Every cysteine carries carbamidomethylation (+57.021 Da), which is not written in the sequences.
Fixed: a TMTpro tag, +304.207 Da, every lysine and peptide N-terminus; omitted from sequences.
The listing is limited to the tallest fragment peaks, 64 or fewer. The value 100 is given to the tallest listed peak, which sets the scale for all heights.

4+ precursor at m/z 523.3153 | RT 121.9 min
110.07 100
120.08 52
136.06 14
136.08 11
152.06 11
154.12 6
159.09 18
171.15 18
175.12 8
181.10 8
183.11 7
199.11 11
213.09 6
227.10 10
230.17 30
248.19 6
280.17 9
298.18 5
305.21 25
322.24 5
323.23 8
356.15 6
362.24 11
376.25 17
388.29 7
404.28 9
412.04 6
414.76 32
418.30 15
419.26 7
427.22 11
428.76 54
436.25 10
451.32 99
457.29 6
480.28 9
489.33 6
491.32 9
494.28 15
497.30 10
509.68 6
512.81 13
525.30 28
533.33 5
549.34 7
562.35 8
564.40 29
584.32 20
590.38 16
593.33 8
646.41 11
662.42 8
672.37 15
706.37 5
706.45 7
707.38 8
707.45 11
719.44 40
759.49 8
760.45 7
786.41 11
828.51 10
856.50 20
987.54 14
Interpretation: MLLGHMPTVELLK (confidence 99%)
Mods: only the fixed ones | Molecular formula: C83[13C]14H166N18[15N]4O23S2 | Matched intensity: 50% | Protein: PCI domain-containing protein 2 (PCID2, Q5JVF3) | Taxon: Homo sapiens | Neutral mass: 2089.232 Da | Order not shown by the fragments: P7-T8, V9-E10
Annotated peaks: 110.07 (Imm-H) | 181.10 (internal PT-H2O) | 199.11 (internal PT) | 280.17 (internal PTV-H2O) | 298.18 (internal PTV) | 305.21 (whole tag) | 427.22 (internal PTVE) | 428.76 (b5++) | 436.25 (b1+) | 451.32 (y1+) | 494.28 (b6++) | 549.34 (b2+) | 564.40 (y2+) | 584.32 (b8-H2O++) | 593.33 (b8++) | 662.42 (b3+) | 707.38 (b10++) | 719.44 (b4+) | 828.51 (a5+) | 856.50 (b5+) | 987.54 (b6+)

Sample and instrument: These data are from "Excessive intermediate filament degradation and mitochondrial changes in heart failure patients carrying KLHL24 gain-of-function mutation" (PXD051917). The biological material was derived from Homo sapiens. Proteolysis: trypsin. Mass spectrometer: Orbitrap Exploris 480. Fragmentation method: HCD.